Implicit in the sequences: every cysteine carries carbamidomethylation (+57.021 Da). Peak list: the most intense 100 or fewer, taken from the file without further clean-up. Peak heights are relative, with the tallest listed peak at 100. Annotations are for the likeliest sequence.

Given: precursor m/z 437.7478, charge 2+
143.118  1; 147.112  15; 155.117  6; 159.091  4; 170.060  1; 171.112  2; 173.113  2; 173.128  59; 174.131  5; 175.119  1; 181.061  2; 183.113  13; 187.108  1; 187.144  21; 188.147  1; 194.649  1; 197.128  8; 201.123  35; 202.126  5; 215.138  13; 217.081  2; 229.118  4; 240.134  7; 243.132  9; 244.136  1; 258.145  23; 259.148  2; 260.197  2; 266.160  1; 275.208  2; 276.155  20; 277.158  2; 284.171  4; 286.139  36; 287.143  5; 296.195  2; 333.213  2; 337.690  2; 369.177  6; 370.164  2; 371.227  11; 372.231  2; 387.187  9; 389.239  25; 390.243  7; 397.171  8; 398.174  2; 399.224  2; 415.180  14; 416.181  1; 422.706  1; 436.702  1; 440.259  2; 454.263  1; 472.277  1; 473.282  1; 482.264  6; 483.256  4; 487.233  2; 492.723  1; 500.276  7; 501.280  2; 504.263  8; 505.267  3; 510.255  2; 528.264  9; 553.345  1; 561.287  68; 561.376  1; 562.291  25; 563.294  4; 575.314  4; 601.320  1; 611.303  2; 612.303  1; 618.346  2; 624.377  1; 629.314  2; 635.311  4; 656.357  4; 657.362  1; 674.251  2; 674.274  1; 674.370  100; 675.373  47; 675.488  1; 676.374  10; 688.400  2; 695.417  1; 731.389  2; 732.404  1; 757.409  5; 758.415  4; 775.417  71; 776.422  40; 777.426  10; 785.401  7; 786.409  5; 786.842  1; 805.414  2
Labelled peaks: 147.112 y1 +K; 276.155 y2 +E; 389.239 y3 +L; 504.263 y4 +D; 561.287 y5 +G; 674.370 y6 +L; 337.690 y6(2+); 775.417 y7 +T; 201.123 b2 +VT; 371.227 b4 +LG; 258.145 y2-18; 487.233 y4-17; 656.357 y6-18; 757.409 y7-18; 183.113 b2-18; 296.195 b3-18; 173.128 a2; 143.118 LG-28 internal; 171.112 LG internal; 187.144 TL-28 internal; 197.128 TL-18 internal; 215.138 TL internal; 229.118 DL internal; 243.132 LE internal; 286.139 LGD internal; 387.187 TLGD internal; 399.224 LGDL internal; 415.180 GDLE internal; 174.131 a2 13C; 188.147 TL-28 internal 13C; 202.126 b2 13C; 244.136 LE internal 13C; 259.148 y2-18 13C; 277.158 y2 13C; 287.143 LGD internal 13C; 372.231 b4 13C; 390.243 y3 13C; 416.181 GDLE internal 13C; 505.267 y4 13C; 562.291 y5 13C; 563.294 y5 13C2; 657.362 y6-18 13C; 675.373 y6 13C; 676.374 y6 13C2; 758.415 y7-18 13C; 776.422 y7 13C; 777.426 y7 13C2
Proposed sequence: VTLGDLEK (confidence 99%)
PTMs: none
Molecular formula: C38H67N9O14
Theoretical neutral mass: 873.4807 Da
Mass error: +0.3 ppm
Bond coverage: 7 of 7
Protein: Sugar kinase (B9G79_14790, A0A1Z3NBE3)
Protein positions: 284-291

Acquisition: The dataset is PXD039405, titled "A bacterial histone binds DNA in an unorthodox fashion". Conditions of this sample: organism: Bdellovibrio bacteriovorus; material: cells; extract: whole cell extract; method: Q Exactive, HCD, 120 min gradient. Proteolysis: trypsin. Fragmentation | HCD.